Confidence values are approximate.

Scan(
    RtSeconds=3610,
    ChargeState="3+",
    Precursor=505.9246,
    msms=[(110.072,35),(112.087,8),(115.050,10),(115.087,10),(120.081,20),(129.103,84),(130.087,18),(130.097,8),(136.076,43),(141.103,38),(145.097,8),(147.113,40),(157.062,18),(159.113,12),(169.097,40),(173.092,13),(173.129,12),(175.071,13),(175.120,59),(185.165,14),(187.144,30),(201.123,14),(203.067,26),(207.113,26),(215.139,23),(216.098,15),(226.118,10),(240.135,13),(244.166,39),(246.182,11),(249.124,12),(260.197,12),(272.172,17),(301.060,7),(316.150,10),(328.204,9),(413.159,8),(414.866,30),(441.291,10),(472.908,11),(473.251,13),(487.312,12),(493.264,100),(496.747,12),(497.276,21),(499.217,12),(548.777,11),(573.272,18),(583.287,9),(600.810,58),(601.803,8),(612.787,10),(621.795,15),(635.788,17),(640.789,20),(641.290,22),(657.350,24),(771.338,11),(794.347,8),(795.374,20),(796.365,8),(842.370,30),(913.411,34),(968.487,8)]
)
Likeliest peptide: SDISQPASQDGVRR 90%
Mods: none; Molecular formula: C60H102N22O24; Calculated monoisotopic mass: 1514.7437 Da; Backbone bonds with an ion: 5 of 13; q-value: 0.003; Protein match: Formin-binding protein 4 (Fnbp4, Q6ZQ03); Protein's organism: Mus musculus; Precursor neutral mass: 1514.752 Da; Stretches of unproven order: S1-D2, S4-Q5, P6-D10, G11-R13
Interpreted peaks: 175.120 y1 | 487.312 y4 | 493.264 y9^2+ | 600.810 y11^2+ | 657.350 y12^2+ | 203.067 b2 | 316.150 b3 | 968.487 y9-NH3 | 548.777 y10-NH3^2+ | 175.071 a2 | 499.217 int(PASQD) | 112.087 imm(R-NH3)

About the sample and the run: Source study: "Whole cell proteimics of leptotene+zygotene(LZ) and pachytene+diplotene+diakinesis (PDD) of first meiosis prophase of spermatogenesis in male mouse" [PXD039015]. In terms of species, the sample is from Mus musculus. The proteins were cleaved with trypsin. Instrument = Q Exactive Plus; fragmentation = HCD.